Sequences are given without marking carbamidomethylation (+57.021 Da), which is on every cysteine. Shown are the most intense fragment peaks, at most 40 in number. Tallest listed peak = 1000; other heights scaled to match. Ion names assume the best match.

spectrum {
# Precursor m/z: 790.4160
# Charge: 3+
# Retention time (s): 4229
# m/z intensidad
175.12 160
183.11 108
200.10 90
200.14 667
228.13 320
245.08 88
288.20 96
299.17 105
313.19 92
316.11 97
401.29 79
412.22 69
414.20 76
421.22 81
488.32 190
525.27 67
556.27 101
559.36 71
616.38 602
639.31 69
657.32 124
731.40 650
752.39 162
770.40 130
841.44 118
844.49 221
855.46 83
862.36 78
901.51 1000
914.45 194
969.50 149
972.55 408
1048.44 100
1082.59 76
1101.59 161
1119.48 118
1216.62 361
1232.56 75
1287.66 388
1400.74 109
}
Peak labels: 175.12: y1; 200.10: internal-AQ; 200.14: a2; 228.13: b2; 245.08: internal-DE; 288.20: y2; 299.17: b3; 313.19: internal-LAQ; 316.11: internal-ADE; 401.29: y3; 414.20: b4; 488.32: y4; 556.27: b6; 559.36: y5; 616.38: y6; 639.31: b7-H2O; 657.32: b7; 731.40: y7; 752.39: b8-H2O; 770.40: b8; 841.44: b9; 844.49: y8; 901.51: y9; 969.50: b10; 972.55: y10; 1082.59: b11; 1101.59: y11; 1216.62: y12; 1287.66: y13; 1400.74: y14
Proposed peptide: NIADAATLAQIADEAGLDGASLLR
Probability correct: 99%
Share of listed intensity explained: 88%
Cleavages seen: 21 of 23
From protein: 2-hydroxychromene-2-carboxylate isomerase (H16_A3134, Q0K712)
Position in protein: 126-149
Measured neutral mass: 2368.226 Da

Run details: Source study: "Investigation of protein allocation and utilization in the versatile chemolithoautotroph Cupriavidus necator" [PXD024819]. The biological material was derived from Cupriavidus necator H16. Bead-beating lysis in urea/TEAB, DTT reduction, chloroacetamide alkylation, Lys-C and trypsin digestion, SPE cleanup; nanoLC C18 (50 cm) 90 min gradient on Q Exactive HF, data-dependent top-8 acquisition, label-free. Experimental condition: strain: H16 (DSM 428); genome: GCA_000009285.2; material: whole cells; setting: chemostat steady state; medium: minimal medium, ammonium limitation (fructose carbon source); dilution rate: 0.25 per hour. For digestion, trypsin was used. How were the spectra acquired? On Q Exactive HF, using HCD.